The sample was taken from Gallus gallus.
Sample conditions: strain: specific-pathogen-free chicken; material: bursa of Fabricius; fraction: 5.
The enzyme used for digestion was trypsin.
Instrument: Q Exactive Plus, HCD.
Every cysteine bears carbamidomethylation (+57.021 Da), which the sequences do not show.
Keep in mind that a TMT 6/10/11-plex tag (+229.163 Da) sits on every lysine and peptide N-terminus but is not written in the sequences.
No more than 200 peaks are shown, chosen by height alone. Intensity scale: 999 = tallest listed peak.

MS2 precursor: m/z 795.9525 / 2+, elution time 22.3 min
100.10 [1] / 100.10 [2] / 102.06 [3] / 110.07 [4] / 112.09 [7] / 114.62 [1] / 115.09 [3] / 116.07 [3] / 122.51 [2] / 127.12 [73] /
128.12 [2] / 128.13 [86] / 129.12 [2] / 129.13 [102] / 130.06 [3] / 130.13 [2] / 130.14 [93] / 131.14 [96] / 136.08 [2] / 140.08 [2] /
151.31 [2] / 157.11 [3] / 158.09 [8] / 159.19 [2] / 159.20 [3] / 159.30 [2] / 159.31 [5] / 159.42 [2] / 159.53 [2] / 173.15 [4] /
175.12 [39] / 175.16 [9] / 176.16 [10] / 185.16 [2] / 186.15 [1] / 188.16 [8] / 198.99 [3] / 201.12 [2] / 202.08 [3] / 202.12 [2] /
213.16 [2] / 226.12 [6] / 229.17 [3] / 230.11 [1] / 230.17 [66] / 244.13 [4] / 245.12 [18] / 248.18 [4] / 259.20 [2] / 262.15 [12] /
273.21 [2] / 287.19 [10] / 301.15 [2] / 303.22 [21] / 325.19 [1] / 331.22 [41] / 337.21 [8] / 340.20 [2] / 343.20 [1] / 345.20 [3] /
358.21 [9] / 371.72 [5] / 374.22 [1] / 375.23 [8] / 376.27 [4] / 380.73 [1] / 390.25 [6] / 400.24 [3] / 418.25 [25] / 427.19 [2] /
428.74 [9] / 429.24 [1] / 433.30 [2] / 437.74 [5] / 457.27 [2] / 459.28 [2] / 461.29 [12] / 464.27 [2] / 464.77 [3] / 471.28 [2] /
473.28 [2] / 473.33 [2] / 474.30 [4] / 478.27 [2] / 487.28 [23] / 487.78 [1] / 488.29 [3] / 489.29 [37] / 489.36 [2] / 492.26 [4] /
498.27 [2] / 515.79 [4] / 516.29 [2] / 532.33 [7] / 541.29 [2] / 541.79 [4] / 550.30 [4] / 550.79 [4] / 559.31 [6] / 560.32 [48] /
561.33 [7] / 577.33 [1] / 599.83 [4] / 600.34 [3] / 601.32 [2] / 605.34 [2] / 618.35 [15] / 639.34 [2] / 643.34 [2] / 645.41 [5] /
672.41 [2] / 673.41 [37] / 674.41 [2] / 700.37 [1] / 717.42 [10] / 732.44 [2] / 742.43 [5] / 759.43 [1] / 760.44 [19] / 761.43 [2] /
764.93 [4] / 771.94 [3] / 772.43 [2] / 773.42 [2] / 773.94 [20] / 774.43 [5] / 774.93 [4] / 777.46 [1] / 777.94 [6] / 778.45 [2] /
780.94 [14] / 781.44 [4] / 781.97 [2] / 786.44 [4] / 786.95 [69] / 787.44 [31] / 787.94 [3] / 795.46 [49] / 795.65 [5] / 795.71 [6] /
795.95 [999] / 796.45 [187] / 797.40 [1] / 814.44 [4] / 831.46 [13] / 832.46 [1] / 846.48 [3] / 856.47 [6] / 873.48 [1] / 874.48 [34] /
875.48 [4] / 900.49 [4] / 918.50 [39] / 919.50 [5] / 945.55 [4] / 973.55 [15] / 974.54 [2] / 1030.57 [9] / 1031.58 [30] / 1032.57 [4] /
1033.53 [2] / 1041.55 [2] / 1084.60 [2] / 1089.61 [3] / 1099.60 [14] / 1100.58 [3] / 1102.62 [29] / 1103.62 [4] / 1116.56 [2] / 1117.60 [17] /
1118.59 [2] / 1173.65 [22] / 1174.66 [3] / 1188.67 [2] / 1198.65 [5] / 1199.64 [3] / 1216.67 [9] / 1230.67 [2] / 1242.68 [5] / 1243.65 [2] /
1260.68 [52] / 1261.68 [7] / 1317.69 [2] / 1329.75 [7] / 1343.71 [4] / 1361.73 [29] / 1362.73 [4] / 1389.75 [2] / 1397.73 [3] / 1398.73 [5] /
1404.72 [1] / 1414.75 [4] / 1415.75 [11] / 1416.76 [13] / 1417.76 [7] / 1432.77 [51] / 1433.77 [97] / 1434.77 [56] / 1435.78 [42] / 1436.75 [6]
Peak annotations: [(175.12, "y1 +R"), (262.15, "y2 +S"), (375.23, "y3 +I"), (474.30, "y4 +V"), (618.35, "y6 +GS"), (717.42, "y7 +V"), (831.46, "y8 +N"), (918.50, "y9 +S"), (1031.58, "y10 +L"), (1102.62, "y11 +A"), (1173.65, "y12 +A"), (1260.68, "y13 +S"), (331.22, "b1 +T"), (418.25, "b2 +S"), (489.29, "b3 +A"), (560.32, "b4 +A"), (673.41, "b5 +L"), (760.44, "b6 +S"), (874.48, "b7 +N"), (973.55, "b8 +V"), (1030.57, "b9 +G"), (1117.60, "b10 +S"), (1216.67, "b11 +V"), (1329.75, "b12 +I"), (157.11, "y1-H2O"), (158.09, "y1-NH3"), (245.12, "y2-NH3"), (358.21, "y3-NH3"), (457.27, "y4-NH3"), (814.44, "y8-NH3"), (900.49, "y9-H2O"), (1242.68, "y13-H2O"), (400.24, "b2-H2O"), (471.28, "b3-H2O"), (742.43, "b6-H2O"), (856.47, "b7-H2O"), (1099.60, "b10-H2O"), (1100.58, "b10-NH3"), (1198.65, "b11-H2O"), (303.22, "a1"), (390.25, "a2"), (461.29, "a3"), (532.33, "a4"), (645.41, "a5"), (732.44, "a6"), (846.48, "a7"), (945.55, "a8"), (1089.61, "a10"), (786.95, "p-H2O 2+"), (795.95, "p 2+"), (185.16, "int(VI-CO)"), (201.12, "int(LS)"), (202.08, "int(SN)"), (213.16, "int(VI)"), (226.12, "int(VGS-H2O)"), (230.11, "int(SAA)"), (244.13, "int(VGS)"), (301.15, "int(SNV)"), (343.20, "int(SAAL)"), (112.09, "imm(R-NH3)"), (230.17, "whole tag"), (127.12, "tag reporter"), (128.12, "tag reporter"), (128.13, "tag reporter"), (129.13, "tag reporter"), (130.13, "tag reporter"), (130.14, "tag reporter"), (131.14, "tag reporter"), (561.33, "b4 isotope"), (674.41, "b5 isotope"), (787.44, "p-H2O 2+ isotope"), (787.94, "p-H2O 2+ 2nd isotope"), (796.45, "p 2+ isotope"), (832.46, "y8 isotope"), (875.48, "b7 isotope"), (919.50, "y9 isotope"), (974.54, "b8 isotope"), (1032.57, "y10 isotope"), (1103.62, "y11 isotope"), (1174.66, "y12 isotope"), (1199.64, "b11-H2O isotope"), (1261.68, "y13 isotope")]
Best hit: TSAALSNVGSVISR
Probability correct: 0.99
Not ruled out: -
PTMs: only the fixed ones | Formula: C64[13C]4H120N19[15N]O23 | Calculated mass: 1589.8940 Da | Precursor mass error: -2.2 ppm | Explained intensity: 78%